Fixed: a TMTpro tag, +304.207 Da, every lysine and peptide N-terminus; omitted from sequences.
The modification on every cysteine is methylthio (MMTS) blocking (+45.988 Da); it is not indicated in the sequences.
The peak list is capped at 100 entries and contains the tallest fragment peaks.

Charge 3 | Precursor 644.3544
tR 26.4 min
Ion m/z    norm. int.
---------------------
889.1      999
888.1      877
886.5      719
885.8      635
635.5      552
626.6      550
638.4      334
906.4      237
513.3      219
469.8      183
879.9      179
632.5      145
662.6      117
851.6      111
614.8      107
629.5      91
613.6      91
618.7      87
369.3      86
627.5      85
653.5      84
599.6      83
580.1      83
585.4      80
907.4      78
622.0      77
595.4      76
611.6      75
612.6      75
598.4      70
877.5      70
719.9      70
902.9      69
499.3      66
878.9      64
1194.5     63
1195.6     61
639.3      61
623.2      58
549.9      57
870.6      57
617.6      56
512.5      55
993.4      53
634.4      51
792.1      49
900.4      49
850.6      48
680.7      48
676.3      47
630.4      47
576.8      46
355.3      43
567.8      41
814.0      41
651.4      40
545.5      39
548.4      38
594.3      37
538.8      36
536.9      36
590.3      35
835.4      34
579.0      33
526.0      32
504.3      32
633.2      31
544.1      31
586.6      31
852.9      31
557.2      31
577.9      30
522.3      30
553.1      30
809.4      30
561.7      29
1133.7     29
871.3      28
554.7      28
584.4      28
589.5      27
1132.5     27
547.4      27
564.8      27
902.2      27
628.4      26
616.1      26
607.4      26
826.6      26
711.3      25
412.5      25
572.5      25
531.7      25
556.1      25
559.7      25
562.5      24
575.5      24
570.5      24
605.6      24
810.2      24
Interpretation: KSNSPGTASSGSSR
Confidence: near certain
Lower-ranked matches: none
Modified residues: only the fixed ones | Elemental formula: C66[13C]14H137N21[15N]4O29 | Calculated mass: 1930.0365 Da | Precursor mass error: +2.5 ppm | Explained intensity: 14% | Cleavages seen: 6 of 13 | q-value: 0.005 | Protein: Zinc finger C2HC domain-containing protein 1A (ZC2HC1A, Q96GY0) | Position in protein: 176-189 | Observed mass: 1930.041 Da
Marked peaks:
precursor-H2O³⁺	638.4
y10	906.4
b4²⁺	513.3
b3²⁺	469.8
b1²⁺	369.3
y6	580.1
y10 iso1	907.4
y13	1194.5
y11	993.4
y7	651.4
y9	809.4

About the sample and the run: Sample origin: Homo sapiens. The study used BioID proximity labelling to identify proteins near the receptor tyrosine kinase ALK in neuroblastoma cells. Cells expressing inducible ALK-BirA* fusions were stimulated with ALKAL ligands with or without the ALK inhibitor lorlatinib. Biotinylated proteins were pulled down and quantified by TMT multiplexing. Conditions of this sample: strain: neuroblastoma cell line expressing inducible ALK-BirA*; material: cells; extract: streptavidin pull-down of biotinylated proteins. The protein sample was treated with trypsin for digestion. The spectra come from Orbitrap Fusion Lumos, and fragmentation was by CID. Fragment tolerance: 0.5 m/z.